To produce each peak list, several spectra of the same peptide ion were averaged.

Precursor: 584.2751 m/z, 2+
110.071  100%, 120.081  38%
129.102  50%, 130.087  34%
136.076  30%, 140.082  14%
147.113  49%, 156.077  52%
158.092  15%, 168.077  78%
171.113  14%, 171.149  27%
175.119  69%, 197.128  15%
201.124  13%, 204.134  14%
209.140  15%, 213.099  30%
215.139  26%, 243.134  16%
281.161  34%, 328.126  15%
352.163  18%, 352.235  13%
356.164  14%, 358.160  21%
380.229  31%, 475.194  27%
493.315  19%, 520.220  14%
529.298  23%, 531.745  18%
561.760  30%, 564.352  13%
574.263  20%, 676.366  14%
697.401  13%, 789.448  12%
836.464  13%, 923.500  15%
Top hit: IEDVHVFDGH - 99%
Formula: C52H74N14O17 | Theoretical neutral mass: 1166.5356 Da | Backbone bonds with an ion: 8 of 9
Fragment assignments: 110.071 = imm. H | 120.081 = imm. F | 156.077 = y1 | 213.099 = y2 | 215.139 = a2 | 243.134 = b2 | 328.126 = y3 | 352.163 = internal DVH | 356.164 = y6++ | 358.160 = b3 | 475.194 = y4 | 574.263 = y5

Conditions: Sampled organism(s): Escherichia coli. Precursor fragmentation: HCD.